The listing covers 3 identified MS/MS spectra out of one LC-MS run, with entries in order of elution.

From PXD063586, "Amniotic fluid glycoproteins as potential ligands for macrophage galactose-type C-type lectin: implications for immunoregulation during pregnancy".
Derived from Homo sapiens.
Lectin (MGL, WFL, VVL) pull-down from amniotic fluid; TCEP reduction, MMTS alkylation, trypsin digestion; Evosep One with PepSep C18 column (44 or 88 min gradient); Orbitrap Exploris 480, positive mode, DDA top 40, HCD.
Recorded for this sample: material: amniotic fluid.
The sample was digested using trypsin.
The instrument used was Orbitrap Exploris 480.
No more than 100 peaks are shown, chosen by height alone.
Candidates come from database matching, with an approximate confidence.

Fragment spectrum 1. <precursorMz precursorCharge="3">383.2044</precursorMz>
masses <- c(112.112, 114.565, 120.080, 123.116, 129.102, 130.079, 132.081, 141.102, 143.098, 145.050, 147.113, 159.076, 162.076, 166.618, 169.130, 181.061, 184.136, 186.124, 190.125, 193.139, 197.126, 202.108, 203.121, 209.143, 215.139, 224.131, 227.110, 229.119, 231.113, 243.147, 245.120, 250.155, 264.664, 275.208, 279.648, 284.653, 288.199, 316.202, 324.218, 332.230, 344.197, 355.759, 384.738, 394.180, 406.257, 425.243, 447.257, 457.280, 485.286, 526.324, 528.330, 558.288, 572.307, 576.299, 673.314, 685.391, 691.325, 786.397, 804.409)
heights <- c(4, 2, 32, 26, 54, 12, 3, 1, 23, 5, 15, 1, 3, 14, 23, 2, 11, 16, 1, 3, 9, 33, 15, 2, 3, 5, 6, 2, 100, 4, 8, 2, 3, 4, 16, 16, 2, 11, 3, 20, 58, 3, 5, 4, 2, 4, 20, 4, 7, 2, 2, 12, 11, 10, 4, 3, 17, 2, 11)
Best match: [Delta:H(2)C(2)]-FGLLDEDGKK (0.90)
Order not fixed by the main ion series: F1-G2
Fragment assignments: [(147.113, "y1 +K"), (275.208, "y2 +K"), (332.230, "y3 +G"), (166.618, "y3++"), (447.257, "y4 +D"), (224.131, "y4++"), (576.299, "y5 +E"), (691.325, "y6 +D"), (804.409, "y7 +L"), (231.113, "b2 +[Delta:H(2)C(2)]-FG"), (344.197, "b3 +L"), (457.280, "b4 +L"), (572.307, "b5 +D"), (129.102, "y1-H2O"), (558.288, "y5-H2O"), (279.648, "y5-H2O++"), (673.314, "y6-H2O"), (786.397, "y7-H2O"), (316.202, "a3"), (186.124, "int(GK)"), (229.119, "int(LD)"), (120.080, "imm(F)")]

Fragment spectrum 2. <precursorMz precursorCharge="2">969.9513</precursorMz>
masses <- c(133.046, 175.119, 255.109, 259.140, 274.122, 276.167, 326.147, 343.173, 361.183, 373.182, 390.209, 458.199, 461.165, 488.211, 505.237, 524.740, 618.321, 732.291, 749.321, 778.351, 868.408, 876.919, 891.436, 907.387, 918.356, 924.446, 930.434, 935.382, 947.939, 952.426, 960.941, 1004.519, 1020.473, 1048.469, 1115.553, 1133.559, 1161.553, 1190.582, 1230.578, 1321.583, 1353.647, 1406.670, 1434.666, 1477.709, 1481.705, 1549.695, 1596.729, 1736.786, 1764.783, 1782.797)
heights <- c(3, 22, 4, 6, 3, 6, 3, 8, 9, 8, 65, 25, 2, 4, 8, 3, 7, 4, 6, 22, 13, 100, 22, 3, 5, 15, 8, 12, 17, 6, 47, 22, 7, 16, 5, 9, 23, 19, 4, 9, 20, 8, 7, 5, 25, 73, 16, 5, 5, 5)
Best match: ADRDQYE[Carbamidomethyl]LLC[Carbamidomethyl]LDNTR (0.90)
Order not fixed by the main ion series: A1-D2
Fragment assignments: [(175.119, "y1 +R"), (276.167, "y2 +T"), (390.209, "y3 +N"), (505.237, "y4 +D"), (618.321, "y5 +L"), (778.351, "y6 +C[Carbamidomethyl]"), (891.436, "y7 +L"), (1004.519, "y8 +L"), (1190.582, "y9 +E[Carbamidomethyl]"), (1353.647, "y10 +Y"), (1481.705, "y11 +Q"), (1596.729, "y12 +D"), (876.919, "y13++ +R"), (343.173, "b3 +ADR"), (458.199, "b4 +D"), (749.321, "b6 +QY"), (935.382, "b7 +E[Carbamidomethyl]"), (1048.469, "b8 +L"), (524.740, "b8++"), (1161.553, "b9 +L"), (1321.583, "b10 +C[Carbamidomethyl]"), (1434.666, "b11 +L"), (1549.695, "b12 +D"), (1764.783, "b14 +NT"), (259.140, "y2-NH3"), (373.182, "y3-NH3"), (488.211, "y4-NH3"), (868.408, "y13-NH3++"), (326.147, "b3-NH3"), (732.291, "b6-NH3"), (918.356, "b7-NH3"), (907.387, "a7"), (1020.473, "a8"), (1133.559, "a9"), (1406.670, "a11"), (1736.786, "a14"), (960.941, "precursor-H2O++"), (274.122, "int(LC[Carbamidomethyl])")]

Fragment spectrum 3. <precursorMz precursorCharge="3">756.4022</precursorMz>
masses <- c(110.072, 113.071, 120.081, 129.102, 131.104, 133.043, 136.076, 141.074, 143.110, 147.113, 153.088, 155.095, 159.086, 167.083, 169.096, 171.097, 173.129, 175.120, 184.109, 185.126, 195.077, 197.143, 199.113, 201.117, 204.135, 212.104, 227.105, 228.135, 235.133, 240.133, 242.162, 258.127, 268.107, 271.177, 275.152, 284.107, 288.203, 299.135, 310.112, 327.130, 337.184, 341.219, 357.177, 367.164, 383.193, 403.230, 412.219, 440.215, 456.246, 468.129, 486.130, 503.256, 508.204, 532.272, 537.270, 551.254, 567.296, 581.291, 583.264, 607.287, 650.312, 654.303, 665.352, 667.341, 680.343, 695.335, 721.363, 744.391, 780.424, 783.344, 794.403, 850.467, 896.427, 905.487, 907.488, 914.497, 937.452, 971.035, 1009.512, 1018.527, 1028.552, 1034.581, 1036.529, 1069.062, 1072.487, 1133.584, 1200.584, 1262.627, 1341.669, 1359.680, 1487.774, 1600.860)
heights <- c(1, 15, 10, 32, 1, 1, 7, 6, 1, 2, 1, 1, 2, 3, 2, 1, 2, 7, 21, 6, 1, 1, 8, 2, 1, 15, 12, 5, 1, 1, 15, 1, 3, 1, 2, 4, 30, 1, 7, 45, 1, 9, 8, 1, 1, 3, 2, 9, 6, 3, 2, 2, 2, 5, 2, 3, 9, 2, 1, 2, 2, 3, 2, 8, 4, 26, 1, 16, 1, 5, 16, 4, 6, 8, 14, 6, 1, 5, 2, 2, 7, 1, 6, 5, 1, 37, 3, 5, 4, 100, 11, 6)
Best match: [Delta:H(2)C(2)]-NADLQVLKPEPELVYEDLR (0.90)
Order not fixed by the main ion series: N1-A2
Fragment assignments: [(175.120, "y1 +R"), (288.203, "y2 +L"), (403.230, "y3 +D"), (532.272, "y4 +E"), (695.335, "y5 +Y"), (794.403, "y6 +V"), (907.488, "y7 +L"), (1036.529, "y8 +E"), (1133.584, "y9 +P"), (567.296, "y9++"), (1262.627, "y10 +E"), (1359.680, "y11 +P"), (680.343, "y11++"), (1487.774, "y12 +K"), (744.391, "y12++"), (1600.860, "y13 +L"), (850.467, "y14++ +V"), (914.497, "y15++ +Q"), (971.035, "y16++ +L"), (1028.552, "y17++ +D"), (212.104, "b2 +[Delta:H(2)C(2)]-NA"), (327.130, "b3 +D"), (440.215, "b4 +L"), (667.341, "b6 +QV"), (780.424, "b7 +L"), (271.177, "y2-NH3"), (258.127, "y4-NH3++"), (1018.527, "y8-H2O"), (1341.669, "y11-H2O"), (905.487, "y15-H2O++"), (195.077, "b2-NH3"), (650.312, "b6-NH3"), (113.071, "a1"), (184.109, "a2"), (299.135, "a3"), (412.219, "a4"), (227.105, "int(PE)"), (228.135, "int(QV)"), (341.219, "int(LQV)"), (357.177, "int(DLQ)"), (456.246, "int(DLQV)"), (665.352, "int(PEPELV)"), (136.076, "imm(Y)")]